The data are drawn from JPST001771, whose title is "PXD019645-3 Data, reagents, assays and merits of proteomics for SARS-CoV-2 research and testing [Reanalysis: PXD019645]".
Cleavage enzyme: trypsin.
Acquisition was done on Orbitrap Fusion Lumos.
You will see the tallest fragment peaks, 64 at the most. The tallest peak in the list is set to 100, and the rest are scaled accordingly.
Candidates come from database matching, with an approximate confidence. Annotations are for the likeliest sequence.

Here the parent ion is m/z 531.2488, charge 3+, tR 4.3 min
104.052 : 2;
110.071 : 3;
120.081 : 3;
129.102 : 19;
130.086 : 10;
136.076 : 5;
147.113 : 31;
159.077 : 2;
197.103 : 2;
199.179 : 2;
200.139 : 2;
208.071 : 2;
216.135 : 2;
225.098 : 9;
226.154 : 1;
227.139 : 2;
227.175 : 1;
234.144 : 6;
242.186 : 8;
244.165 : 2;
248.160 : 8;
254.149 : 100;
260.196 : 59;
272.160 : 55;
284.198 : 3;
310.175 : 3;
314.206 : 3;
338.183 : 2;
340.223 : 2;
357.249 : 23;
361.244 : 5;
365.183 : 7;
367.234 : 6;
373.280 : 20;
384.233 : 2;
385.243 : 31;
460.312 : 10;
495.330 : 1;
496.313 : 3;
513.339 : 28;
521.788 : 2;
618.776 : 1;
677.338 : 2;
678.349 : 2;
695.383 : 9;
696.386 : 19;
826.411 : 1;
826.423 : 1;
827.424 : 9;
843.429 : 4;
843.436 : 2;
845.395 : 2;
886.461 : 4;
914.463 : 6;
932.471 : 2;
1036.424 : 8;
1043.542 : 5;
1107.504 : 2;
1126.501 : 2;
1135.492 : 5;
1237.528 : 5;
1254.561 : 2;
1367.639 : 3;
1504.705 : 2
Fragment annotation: y1 +K = 147.113 | y2 +Y = 310.175 | y6 = 845.395 | y9 +GSH = 1126.501 | y10 +Q = 1254.561 | y11 +I = 1367.639 | y12 +H = 1504.705 | b2 +SH = 225.098 | b3 +I = 338.183 | b9 = 1036.424 | b10 +V = 1135.492 | y1-H2O = 129.102 | y1-NH3 = 130.086 | y10-NH3 = 1237.528 | y10-H2O(2+) = 618.776 | a2 = 197.103 | a10 = 1107.504 | imm. H = 110.071 | imm. F = 120.081 | imm. Y = 136.076
Proposed peptide: SHIQGSHC[Carbamidomethyl]EVFYK
Certainty: 99%
Modified residues: carbamidomethylation on C8
Formula: C70H102N20O21S
Precursor mass error: -0.2 ppm
Matched intensity: 20%
Observed mass: 1590.725 Da
Order not fixed by the main ion series: G5-H7, C8-E9
Likely co-fragmented peptide: NIRPVDMSK [z=2] - y2 = 234.144 | y3 = 365.183 | b3 = 384.233 | b6 = 695.383 | b7 = 826.423